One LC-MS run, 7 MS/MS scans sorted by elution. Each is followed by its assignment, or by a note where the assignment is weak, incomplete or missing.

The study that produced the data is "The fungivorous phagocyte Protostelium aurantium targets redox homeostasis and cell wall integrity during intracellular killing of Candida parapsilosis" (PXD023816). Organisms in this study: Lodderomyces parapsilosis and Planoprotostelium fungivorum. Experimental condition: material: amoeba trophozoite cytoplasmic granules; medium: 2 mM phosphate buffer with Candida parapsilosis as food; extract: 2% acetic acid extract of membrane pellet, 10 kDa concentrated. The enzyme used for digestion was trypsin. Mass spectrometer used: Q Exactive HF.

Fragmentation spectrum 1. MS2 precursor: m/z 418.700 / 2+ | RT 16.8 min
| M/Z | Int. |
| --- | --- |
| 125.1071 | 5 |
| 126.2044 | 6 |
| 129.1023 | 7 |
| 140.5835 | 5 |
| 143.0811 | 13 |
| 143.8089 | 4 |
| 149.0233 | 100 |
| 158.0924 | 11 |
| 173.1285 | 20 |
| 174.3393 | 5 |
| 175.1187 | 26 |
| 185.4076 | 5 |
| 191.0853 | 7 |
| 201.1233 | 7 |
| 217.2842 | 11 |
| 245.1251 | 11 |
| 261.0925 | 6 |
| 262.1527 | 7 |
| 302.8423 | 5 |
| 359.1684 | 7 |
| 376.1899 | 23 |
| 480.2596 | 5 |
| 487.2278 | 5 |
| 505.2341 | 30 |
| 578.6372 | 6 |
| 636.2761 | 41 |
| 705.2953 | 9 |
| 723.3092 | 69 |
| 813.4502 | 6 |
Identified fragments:
- y1-NH3, 158.0924
- a2, 173.1285
- y1, 175.1187
- b2, 201.1233
- y2-NH3, 245.1251
- internal ME, 261.0925
- y2, 262.1527
- y3-NH3, 359.1684
- y3, 376.1899
- y4-H2O, 487.2278
- y4, 505.2341
- y5, 636.2761
- y6-H2O, 705.2953
- y6, 723.3092
Match: LSMENSR (99%)
Formula: C32H57N11O13S

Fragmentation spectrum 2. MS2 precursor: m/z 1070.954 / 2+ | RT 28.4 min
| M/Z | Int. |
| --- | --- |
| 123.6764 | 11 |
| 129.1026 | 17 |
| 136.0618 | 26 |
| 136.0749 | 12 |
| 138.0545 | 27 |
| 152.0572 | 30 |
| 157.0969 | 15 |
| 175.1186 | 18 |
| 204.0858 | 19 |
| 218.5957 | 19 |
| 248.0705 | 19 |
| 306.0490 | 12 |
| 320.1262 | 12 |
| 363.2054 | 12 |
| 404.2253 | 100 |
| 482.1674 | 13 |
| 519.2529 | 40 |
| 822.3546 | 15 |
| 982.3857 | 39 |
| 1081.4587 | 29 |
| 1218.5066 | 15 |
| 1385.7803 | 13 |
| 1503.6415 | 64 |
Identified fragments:
- a2, 129.1026
- imm(Y), 136.0749
- b2, 157.0969
- y1, 175.1186
- internal SC(+57.02), 248.0705
- y4, 404.2253
- internal SC(+57.02)YA, 482.1674
- y5, 519.2529
- b8, 822.3546
- y9, 982.3857
- y10, 1081.4587
- y11, 1218.5066
- y14, 1503.6415
Match: GVSC(+57.02)YAPSTHVC(+57.02)STDDTGAR (90%)
Formula: C85H133N27O34S2

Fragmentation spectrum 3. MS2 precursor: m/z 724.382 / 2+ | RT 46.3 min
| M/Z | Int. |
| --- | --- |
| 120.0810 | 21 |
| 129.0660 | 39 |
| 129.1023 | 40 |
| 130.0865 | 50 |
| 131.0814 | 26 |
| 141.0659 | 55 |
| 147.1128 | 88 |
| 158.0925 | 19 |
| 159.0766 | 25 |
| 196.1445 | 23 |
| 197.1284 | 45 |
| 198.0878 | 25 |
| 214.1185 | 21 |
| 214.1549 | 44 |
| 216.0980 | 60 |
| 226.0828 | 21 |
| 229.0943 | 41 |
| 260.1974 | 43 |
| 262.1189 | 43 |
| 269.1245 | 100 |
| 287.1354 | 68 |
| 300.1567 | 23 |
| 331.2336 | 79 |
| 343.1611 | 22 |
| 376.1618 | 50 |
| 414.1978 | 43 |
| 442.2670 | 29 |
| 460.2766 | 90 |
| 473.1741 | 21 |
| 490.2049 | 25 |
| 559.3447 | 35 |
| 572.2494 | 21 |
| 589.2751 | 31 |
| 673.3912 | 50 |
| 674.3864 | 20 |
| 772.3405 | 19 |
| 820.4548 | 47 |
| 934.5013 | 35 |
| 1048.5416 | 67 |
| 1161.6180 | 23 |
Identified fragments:
- imm(F), 120.0810
- y1-H2O, 129.1023
- y1-NH3, 130.0865
- a2, 131.0814
- b2-H2O, 141.0659
- y1, 147.1128
- b2, 159.0766
- internal SQ-H2O, 198.0878
- internal NV, 214.1185
- internal SQ, 216.0980
- internal NN, 229.0943
- y2, 260.1974
- internal NF, 262.1189
- b3-H2O, 269.1245
- b3, 287.1354
- internal VEA, 300.1567
- y3, 331.2336
- internal NVE, 343.1611
- internal NNF, 376.1618
- internal NVEA, 414.1978
- y4-H2O, 442.2670
- y4, 460.2766
- internal NNFN, 490.2049
- y5, 559.3447
- y6, 673.3912
- y7, 820.4548
- y8, 934.5013
- y9, 1048.5416
- y10, 1161.6180
Match: ASQINNFNVEAIK (99%)
Formula: C63H102N18O21

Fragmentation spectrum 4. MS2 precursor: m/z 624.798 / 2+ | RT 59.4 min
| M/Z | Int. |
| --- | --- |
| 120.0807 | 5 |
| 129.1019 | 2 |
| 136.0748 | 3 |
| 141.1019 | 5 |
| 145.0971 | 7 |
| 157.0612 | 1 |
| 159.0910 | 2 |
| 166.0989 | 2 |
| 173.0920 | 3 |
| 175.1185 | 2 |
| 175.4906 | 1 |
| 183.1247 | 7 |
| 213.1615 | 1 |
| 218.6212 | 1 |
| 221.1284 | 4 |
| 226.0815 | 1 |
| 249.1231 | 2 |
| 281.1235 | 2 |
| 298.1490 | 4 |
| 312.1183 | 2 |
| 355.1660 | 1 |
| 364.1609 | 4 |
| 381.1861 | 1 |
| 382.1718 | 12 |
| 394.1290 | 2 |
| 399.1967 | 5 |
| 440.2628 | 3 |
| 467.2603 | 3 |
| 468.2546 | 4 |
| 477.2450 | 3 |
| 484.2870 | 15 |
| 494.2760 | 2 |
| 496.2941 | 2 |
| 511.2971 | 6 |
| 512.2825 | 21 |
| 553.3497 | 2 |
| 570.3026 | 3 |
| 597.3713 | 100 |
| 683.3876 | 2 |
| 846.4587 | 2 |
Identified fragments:
- imm(F), 120.0807
- imm(Y), 136.0748
- a2, 145.0971
- b2, 173.0920
- y1, 175.1185
- y4, 570.3026
- y5, 683.3876
Match: TADDYIFTFR (90%)
Formula: C58H81N13O18

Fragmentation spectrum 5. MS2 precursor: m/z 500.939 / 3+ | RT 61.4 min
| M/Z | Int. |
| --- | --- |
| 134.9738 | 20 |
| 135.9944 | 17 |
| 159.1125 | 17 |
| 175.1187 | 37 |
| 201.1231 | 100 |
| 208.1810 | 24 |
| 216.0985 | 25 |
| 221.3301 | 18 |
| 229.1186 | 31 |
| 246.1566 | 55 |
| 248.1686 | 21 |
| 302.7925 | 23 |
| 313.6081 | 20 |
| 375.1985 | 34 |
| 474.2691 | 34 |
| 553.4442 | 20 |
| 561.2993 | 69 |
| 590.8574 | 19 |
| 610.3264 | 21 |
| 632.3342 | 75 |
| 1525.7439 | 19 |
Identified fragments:
- y1, 175.1187
- a2, 201.1231
- internal NT, 216.0985
- b2, 229.1186
- y2, 246.1566
- y3, 375.1985
- y4, 474.2691
- y5, 561.2993
- b6-H2O, 610.3264
- y6, 632.3342
Match: DLLNTAAGIASVEAR (99%)
Formula: C63H109N19O23

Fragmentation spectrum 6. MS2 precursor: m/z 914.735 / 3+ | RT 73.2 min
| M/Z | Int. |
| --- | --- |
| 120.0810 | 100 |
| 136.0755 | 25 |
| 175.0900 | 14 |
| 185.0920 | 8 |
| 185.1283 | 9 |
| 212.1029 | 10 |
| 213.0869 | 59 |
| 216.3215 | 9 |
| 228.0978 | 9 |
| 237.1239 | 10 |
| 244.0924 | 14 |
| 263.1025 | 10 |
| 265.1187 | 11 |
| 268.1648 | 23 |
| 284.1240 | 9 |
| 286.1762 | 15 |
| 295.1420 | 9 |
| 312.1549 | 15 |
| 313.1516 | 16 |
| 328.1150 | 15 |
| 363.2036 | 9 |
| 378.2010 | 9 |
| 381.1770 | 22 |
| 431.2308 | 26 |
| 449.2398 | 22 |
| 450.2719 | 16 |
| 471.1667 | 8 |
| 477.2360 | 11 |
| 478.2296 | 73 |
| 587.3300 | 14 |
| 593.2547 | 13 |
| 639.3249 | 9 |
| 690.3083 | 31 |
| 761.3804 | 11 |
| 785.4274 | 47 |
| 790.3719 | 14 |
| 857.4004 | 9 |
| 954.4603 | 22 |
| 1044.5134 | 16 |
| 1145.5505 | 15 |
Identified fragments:
- imm(F), 120.0810
- imm(Y), 136.0755
- a2, 175.0900
- y4, 450.2719
- b5-NH3, 471.1667
- y5, 587.3300
- internal PTHGFV, 639.3249
- y7, 785.4274
- y10, 1044.5134
- y11, 1145.5505
Match: MAGNNFYDQFDFFTGSDPTHGFVK (60%); else another sequence or form (40%)

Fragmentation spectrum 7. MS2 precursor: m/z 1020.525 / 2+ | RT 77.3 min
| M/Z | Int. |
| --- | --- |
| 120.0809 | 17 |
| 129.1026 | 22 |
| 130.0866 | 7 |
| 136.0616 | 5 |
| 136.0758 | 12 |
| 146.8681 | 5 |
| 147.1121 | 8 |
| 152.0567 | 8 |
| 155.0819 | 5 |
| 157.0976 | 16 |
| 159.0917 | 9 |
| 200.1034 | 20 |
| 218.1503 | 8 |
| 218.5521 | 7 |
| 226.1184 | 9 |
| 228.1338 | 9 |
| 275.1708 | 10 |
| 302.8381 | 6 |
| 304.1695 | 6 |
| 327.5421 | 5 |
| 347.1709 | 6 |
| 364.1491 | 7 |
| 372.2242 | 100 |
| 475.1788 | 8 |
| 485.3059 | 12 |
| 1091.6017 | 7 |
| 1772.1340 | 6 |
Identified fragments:
- imm(F), 120.0809
- a2, 129.1026
- y1-NH3, 130.0866
- y1, 147.1121
- internal PG, 155.0819
- b2, 157.0976
- internal AQ, 200.1034
- y2, 218.1503
- internal PGA, 226.1184
- b3, 228.1338
- y3, 275.1708
- internal AQF, 347.1709
- internal FTD, 364.1491
- y4, 372.2242
- y5, 485.3059
- y11, 1091.6017
Match: GVAQFTDMVFATSSILPGAK (90%)
Formula: C92H146N22O28S